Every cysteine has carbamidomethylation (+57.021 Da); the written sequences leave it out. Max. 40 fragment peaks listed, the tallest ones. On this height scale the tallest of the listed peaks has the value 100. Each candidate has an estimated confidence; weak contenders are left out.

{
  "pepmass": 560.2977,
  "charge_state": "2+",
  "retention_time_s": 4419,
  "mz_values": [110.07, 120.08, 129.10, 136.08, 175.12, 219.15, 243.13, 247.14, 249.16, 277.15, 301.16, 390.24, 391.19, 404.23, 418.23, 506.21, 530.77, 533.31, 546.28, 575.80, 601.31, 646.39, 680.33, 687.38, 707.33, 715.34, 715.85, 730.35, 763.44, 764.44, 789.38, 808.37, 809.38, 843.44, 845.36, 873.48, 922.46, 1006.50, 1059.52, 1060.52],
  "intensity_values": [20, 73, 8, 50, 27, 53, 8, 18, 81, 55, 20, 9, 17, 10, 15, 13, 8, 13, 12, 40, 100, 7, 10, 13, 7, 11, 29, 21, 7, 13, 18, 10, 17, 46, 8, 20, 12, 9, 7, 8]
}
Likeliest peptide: IYLEPPTMR
Estimated probability: 99%
Competing matches: n/a
Chemical formula: C51H82N12O14S
Calculated monoisotopic mass: 1118.5794 Da
Error: +1.3 ppm
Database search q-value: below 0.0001
Taxon: Mus musculus
Measured neutral mass: 1118.581 Da
Matched peaks:
| m/z | ion |
|---|---|
| 136.08 | imm. Y |
| 175.12 | y(1) |
| 243.13 | internal-LE |
| 249.16 | a(2) |
| 277.15 | b(2) |
| 301.16 | y(5)^2 |
| 390.24 | b(3) |
| 601.31 | y(5) |
| 730.35 | y(6) |
| 843.44 | y(7) |
| 1006.50 | y(8) |

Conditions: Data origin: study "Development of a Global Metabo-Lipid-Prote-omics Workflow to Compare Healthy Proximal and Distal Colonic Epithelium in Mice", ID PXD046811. The sample derives from Mus musculus. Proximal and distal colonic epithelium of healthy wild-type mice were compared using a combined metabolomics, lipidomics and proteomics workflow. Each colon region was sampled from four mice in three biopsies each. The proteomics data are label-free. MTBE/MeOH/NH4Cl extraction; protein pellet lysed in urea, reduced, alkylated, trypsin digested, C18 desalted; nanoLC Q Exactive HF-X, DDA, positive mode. Recorded for this sample: genotype: wild type; health: healthy. Digestion of the proteins employed trypsin. The fragmentation method was HCD, and the measurements were made on Q Exactive HF-X.